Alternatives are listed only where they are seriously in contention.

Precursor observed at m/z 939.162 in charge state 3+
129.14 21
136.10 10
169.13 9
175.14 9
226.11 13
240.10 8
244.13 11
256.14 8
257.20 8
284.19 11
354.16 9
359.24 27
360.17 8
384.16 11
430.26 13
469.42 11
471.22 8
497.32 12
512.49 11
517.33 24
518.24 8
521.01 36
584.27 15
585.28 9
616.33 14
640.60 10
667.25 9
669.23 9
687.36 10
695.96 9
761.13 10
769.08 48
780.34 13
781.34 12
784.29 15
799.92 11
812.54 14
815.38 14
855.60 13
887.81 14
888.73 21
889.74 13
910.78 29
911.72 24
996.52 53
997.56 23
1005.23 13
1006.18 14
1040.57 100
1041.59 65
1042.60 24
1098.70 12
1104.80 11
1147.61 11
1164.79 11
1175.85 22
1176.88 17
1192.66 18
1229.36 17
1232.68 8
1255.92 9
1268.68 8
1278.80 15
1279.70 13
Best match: AALQQKENLPVSPDGNLPQQAVSAPSR
Assignment confidence: firm
Could also be: none
PTMs: none; Formula: C120H199N37O41; Share of listed intensity explained: 55%; Backbone bonds with an ion: 13 of 26; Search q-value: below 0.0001
Fragment ions: [(175.14, "y1+"), (359.24, "y3+"), (430.26, "y4+"), (517.33, "y5+"), (616.33, "y6+"), (687.36, "y7+"), (815.38, "y8+"), (1040.57, "y10+"), (521.01, "y10++"), (769.08, "y15++"), (812.54, "y16++"), (910.78, "y18++"), (256.14, "b3+"), (384.16, "b4+"), (996.52, "b9+"), (1192.66, "b11+"), (640.60, "b12++"), (888.73, "b17++"), (1229.36, "b24++"), (244.13, "y2-H2O+"), (1268.68, "b25-H2O++"), (360.17, "y3+ M+1"), (518.24, "y5+ M+1"), (997.56, "b9+ M+1"), (1041.59, "y10+ M+1")]

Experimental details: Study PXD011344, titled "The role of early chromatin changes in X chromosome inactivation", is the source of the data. The origin of the sample is Mus musculus. The sample: strain: TX1072 female embryonic stem cell line or derived clone; material: embryonic stem cell nuclear extract; extract: anti-FLAG immunoprecipitation, on-bead digest. Protease for the digest: trypsin. MS2 spectra: HCD, acquired on Orbitrap Fusion. Fragment m/z values are accurate only to about 0.5.